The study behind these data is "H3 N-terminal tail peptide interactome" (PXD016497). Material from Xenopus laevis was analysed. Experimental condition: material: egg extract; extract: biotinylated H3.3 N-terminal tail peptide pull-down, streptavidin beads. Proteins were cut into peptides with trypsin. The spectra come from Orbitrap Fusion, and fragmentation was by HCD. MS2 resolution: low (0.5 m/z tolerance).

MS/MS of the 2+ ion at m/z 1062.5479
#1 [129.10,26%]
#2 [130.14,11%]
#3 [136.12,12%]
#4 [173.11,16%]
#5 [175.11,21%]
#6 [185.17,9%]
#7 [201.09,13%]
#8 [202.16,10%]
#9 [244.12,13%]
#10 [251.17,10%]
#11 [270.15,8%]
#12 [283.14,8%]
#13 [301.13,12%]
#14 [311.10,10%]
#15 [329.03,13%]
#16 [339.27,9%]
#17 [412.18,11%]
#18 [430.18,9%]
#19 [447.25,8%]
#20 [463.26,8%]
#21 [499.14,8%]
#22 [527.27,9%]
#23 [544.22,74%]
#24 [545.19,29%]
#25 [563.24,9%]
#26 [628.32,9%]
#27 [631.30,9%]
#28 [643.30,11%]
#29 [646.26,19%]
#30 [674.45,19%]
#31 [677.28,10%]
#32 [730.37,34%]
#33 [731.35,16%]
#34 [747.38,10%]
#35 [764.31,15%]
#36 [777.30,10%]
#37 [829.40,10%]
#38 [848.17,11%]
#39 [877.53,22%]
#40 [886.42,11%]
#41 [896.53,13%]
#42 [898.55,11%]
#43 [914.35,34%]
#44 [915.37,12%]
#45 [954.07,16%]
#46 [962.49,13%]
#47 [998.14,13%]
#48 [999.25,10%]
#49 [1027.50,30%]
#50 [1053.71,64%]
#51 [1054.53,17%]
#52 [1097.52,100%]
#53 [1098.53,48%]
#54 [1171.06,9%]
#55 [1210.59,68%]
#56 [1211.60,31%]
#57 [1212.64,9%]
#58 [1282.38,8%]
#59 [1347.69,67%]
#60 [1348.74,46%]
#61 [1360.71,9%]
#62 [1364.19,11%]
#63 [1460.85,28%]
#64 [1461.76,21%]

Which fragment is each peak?
| m/z | ion |
|---|---|
| 175.11 | y1 |
| 563.24 | y4 |
| 677.28 | y5 |
| 764.31 | y6 |
| 877.53 | y7 |
| 1097.52 | y9 |
| 1210.59 | y10 |
| 1347.69 | y11 |
| 674.45 | y11(2+) |
| 1460.85 | y12 |
| 848.17 | y14(2+) |
| 898.55 | y15(2+) |
| 962.49 | y16(2+) |
| 998.14 | y17(2+) |
| 201.09 | b2 |
| 329.03 | b3 |
| 430.18 | b4 |
| 777.30 | b7 |
| 914.35 | b8 |
| 1027.50 | b9 |
| 1360.71 | b12 |
| 747.38 | y6-NH3 |
| 311.10 | b3-H2O |
| 412.18 | b4-H2O |
| 499.14 | b5-H2O |
| 646.26 | b6-H2O |
| 173.11 | a2 |
| 301.13 | a3 |
| 886.42 | a8 |
| 1053.71 | parent-H2O(2+) |
| 136.12 | imm(Y) |
| 915.37 | b8 13C |
| 1098.53 | y9 13C |
| 1211.60 | y10 13C |
| 1348.74 | y11 13C |
| 1461.76 | y12 13C |

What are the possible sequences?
{"EAQTSFLHLGYLSNQLFR": "confident"}

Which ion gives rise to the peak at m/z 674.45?
m/z 674.45 is due to y11(2+), that is, the last 11 residues (HLGYLSNQLFR), charge 2+.

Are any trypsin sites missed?
Zero missed sites.